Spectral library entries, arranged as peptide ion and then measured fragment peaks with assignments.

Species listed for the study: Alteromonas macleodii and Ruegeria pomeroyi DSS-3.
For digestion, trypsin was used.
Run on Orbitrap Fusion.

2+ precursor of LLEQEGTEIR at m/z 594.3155
175.119 274 <y1> / 199.180 999 <a2> / 212.102 54 / 215.139 84 <int(LE-CO)> / 227.175 443 <b2>
240.097 233 / 241.081 65 / 243.133 107 <int(LE)> / 248.114 52 / 258.089 53
258.113 88 / 266.124 267 / 288.202 379 <y2> / 351.214 42 / 352.113 42
356.217 60 <b3> / 369.140 44 / 371.194 41 <int(LEQ)> / 381.140 44 / 407.706 93 <y7-H2O++>
417.246 123 <y3> / 486.200 42 / 518.294 80 <y4> / 575.314 628 <y5> / 609.299 47
623.257 48 / 680.336 54 / 686.347 80 <y6-H2O> / 700.323 41 / 700.827 62
704.356 479 <y6> / 777.387 229 / 814.406 67 <y7-H2O> / 815.390 183 <y7-NH3> / 832.414 495 <y7>
914.446 59 / 926.428 49 / 943.445 156 <y8-H2O> / 961.457 927 <y8> / 1074.540 146 <y9>
Confidence in the match: near certain

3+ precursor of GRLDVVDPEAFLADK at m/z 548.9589
157.133 150 / 159.076 72 <int(AD-CO)> / 175.119 401 / 185.091 119 <int(DP-CO)> / 185.165 71
187.071 69 <int(AD)> / 187.143 138 / 197.128 60 / 199.108 240 <int(PE-CO)> / 201.086 146 <int(EA)>
201.122 150 / 213.086 141 <int(DP)> / 215.102 140 <int(DV)> / 215.138 76 / 219.112 64 <int(AF)>
226.119 63 / 227.102 331 <int(PE)> / 228.134 67 / 262.140 209 <y2> / 298.139 170 <int(PEA)>
306.695 119 / 332.196 145 <int(AFL)> / 333.177 281 <y3> / 342.127 59 <int(DPE)> / 442.240 935 <b4>
445.734 354 <y8++> / 446.253 196 / 541.309 999 <b5> / 593.329 215 <y5> / 612.379 73 <a6>
640.381 290 <b6> / 656.336 58 / 664.366 416 <y6> / 714.378 129 / 716.389 127
744.354 67 / 755.405 893 <b7> / 775.390 161 / 793.412 186 <y7> / 890.461 295 <y8>
Confidence in the match: near certain

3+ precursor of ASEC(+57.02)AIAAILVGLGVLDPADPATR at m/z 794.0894
159.092 91 / 175.119 110 <y1> / 185.165 60 <int(LV-CO)> / 213.160 26 <int(LV)> / 228.135 62 <int(GLG)>
270.109 31 <b3-H2O> / 270.181 84 <int(LVG)> / 284.124 58 <int(DPA)> / 299.208 35 / 304.095 33
327.203 48 <int(AIAA)> / 356.146 30 / 364.190 82 <y7++> / 369.250 30 <int(IAAI)> / 427.232 53 <y4-NH3>
430.139 26 <b4-H2O> / 444.257 999 <y4> / 500.762 78 / 519.188 34 <b5> / 559.286 41 <y5>
578.810 34 / 614.255 30 <b6-H2O> / 632.273 33 <b6> / 685.302 28 <b7-H2O> / 703.305 63 <b7>
706.354 77 / 727.373 809 <y7> / 774.345 135 <b8> / 816.404 27 / 834.412 78
842.399 244 <y8> / 887.431 138 <b9> / 889.424 28 / 955.484 237 <y9> / 1000.513 83 <b10>
1054.546 67 <y10> / 1111.571 173 <y11> / 1156.609 28 <b12> / 1157.595 31 / 1281.675 94 <y13>
Confidence in the match: near certain